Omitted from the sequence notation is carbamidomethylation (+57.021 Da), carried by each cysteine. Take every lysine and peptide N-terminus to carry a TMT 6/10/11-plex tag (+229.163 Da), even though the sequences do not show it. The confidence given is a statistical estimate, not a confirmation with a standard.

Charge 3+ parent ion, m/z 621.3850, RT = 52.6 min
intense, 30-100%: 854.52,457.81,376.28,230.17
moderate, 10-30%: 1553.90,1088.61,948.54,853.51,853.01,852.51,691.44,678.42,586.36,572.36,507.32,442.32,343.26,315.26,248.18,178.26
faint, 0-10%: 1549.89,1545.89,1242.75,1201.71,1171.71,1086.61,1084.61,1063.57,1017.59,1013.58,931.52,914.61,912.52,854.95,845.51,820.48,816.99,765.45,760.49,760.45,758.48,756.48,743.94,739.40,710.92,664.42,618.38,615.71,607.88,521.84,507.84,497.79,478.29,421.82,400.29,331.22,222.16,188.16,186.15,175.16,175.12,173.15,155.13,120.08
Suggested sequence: LVKDQEALMK
Estimated probability: 99%
Chemical formula: C75[13C]12H151N16[15N]3O22S
Theoretical neutral mass: 1861.1315 Da
Bond coverage: 9 of 9
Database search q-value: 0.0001
Protein's organism: Cricetulus griseus
Neutral mass: 1861.133 Da
Order not shown by the fragments: none
Peaks accounted for: cleaved tag at 230.17 | a1 at 315.26 | b1 at 343.26 | y1 at 376.28 | b3(2+) at 400.29 | b2 at 442.32 | b4(2+) at 457.81 | y2 at 507.32 | b5(2+) at 521.84 | internal-VKD at 572.36 | b6(2+) at 586.36 | precursor-NH3(3+) at 615.71 | b8(2+) at 678.42 | y4 at 691.44 | y8(2+) at 710.92 | b9(2+) at 743.94 | y9(2+) at 760.45 | y5 at 820.48 | b4 at 914.61 | y6-NH3 at 931.52 | y6 at 948.54 | y7 at 1063.57 | b6 at 1171.71 | b7 at 1242.75

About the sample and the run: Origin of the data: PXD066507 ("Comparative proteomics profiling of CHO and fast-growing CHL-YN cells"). Species sampled: Cricetulus griseus. Digestion of the proteins employed trypsin. Fragmentation was carried out by HCD, with Orbitrap Fusion Lumos as the instrument.